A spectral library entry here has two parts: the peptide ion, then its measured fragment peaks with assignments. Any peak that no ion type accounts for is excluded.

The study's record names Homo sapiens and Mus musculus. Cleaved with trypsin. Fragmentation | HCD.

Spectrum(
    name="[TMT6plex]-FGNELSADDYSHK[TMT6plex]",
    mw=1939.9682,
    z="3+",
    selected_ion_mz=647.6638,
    mz_array=[110.071, 136.075, 159.076, 225.098, 230.170, 251.102, 257.171, 274.104, 291.682, 300.687, 302.098, 349.244, 376.276, 377.237, 382.220, 389.131, 430.730, 434.261, 439.734, 513.335, 548.304, 582.357, 600.368, 677.346, 762.438, 763.433, 790.431, 859.451, 877.462, 878.462, 948.499, 993.486, 1063.526, 1064.526, 1151.553, 1152.556, 1178.551, 1179.557],
    intensity_array=[27, 37, 8, 9, 64, 10, 56, 7, 6, 27, 8, 4, 100, 9, 11, 8, 8, 8, 15, 58, 32, 5, 53, 85, 7, 17, 31, 10, 17, 22, 5, 9, 11, 16, 8, 9, 27, 33],
    assignment=["imm. H", "imm. Y", "int. SA", "int. SH", "tag ion", "int. YS", "y_2(2+)", "int. SAD", "y_3-H2O(2+)", "y_3(2+)", "int. ADD", "a_1", "y_1", "b_1", "y_4(2+)", "int. SADD", "y_5-H2O(2+)", "b_2", "y_5(2+)", "y_2", "b_3", "y_3-H2O", "y_3", "b_4", "a_5", "y_4", "b_5", "b_6-H2O", "b_6", "y_5", "b_7", "y_6", "b_8", "y_7", "y_8", "y_8 13C", "b_9", "b_9 13C"]
)
How sure: 0.99